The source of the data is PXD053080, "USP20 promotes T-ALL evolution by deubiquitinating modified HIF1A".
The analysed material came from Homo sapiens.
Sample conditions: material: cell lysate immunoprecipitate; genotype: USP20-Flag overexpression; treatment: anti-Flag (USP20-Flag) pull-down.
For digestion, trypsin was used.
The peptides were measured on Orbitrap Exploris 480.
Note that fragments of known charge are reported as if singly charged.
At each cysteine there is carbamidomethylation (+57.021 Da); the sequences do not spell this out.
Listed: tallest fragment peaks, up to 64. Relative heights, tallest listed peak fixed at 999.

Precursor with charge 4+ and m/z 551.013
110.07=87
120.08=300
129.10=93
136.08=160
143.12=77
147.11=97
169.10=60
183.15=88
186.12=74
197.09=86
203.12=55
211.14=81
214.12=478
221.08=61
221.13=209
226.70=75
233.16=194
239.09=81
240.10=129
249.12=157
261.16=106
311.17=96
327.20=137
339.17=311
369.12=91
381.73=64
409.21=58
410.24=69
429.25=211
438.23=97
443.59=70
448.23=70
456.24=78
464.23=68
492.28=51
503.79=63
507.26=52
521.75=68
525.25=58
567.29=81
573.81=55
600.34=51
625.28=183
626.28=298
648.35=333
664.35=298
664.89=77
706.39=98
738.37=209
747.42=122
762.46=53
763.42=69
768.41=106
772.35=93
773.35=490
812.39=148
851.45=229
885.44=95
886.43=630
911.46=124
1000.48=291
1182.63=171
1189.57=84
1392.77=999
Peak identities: 120.08 = imm(F); 136.08 = imm(Y); 812.39 = y6; 911.46 = y7; 110.07 = imm(H); 1189.57 = y9; 456.24 = y7++; 143.12 = a2; 521.75 = y8++
Potential peptides: {"GIIHDPYSEFMVEEHELR": "60%"}
Neutral mass: 2200.023 Da